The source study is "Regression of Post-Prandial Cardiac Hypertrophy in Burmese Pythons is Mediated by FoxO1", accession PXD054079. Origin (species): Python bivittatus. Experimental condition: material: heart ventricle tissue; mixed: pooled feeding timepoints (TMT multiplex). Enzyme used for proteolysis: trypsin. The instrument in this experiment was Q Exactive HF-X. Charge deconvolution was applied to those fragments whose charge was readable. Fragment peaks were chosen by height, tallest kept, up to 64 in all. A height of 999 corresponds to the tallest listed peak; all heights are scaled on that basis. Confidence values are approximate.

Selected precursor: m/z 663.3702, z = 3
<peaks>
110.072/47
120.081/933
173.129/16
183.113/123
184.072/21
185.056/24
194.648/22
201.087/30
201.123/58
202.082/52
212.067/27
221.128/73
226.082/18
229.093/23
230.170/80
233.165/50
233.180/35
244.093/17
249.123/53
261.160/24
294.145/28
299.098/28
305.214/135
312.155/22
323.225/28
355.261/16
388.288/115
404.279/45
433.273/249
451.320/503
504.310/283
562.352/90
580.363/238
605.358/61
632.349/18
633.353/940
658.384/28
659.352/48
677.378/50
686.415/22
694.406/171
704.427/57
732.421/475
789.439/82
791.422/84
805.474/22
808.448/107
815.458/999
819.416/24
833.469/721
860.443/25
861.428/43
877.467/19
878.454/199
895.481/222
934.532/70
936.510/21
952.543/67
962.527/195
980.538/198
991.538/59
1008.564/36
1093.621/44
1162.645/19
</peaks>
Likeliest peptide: (tmtpro)-QAEVTFLSNNEK(tmtpro) [0.99]
Elemental formula: C75[13C]14H144N18[15N]4O28 | Calculated mass: 1987.0872 Da | Backbone bonds with an ion: 11 of 11 | From protein: Nidogen-1 (NID1, A0A9F2R418) | Taxon: Python bivittatus | Precursor neutral mass: 1987.089 Da | Order not fixed by the main ion series: none
Peak assignments: 120.081 is imm F | 173.129 is int(VT-CO) | 183.113 is int(VT-H2O) | 184.072 is int(SN-H2O) | 201.087 is int(AE) | 201.123 is int(VT) | 202.082 is int(SN) | 221.128 is int(TF-CO) | 226.082 is int(NE-H2O) | 229.093 is int(NN) | 233.165 is int(FL-CO) | 244.093 is int(NE) | 249.123 is int(TF) | 261.160 is int(FL) | 305.214 is tag ion | 433.273 is b1 | 451.320 is y1 | 504.310 is b2 | 562.352 is y2-H2O | 580.363 is y2 | 605.358 is a3 | 633.353 is b3 | 677.378 is y3-NH3 | 694.406 is y3 | 704.427 is a4 | 732.421 is b4 | 791.422 is y4-NH3 | 805.474 is a5 | 808.448 is y4 | 815.458 is b5-H2O | 833.469 is b5 | 877.467 is y5-H2O | 878.454 is y5-NH3 | 895.481 is y5 | 952.543 is a6 | 962.527 is b6-H2O | 980.538 is b6 | 991.538 is y6-NH3 | 1008.564 is y6 | 1093.621 is b7 | 1162.645 is b8-H2O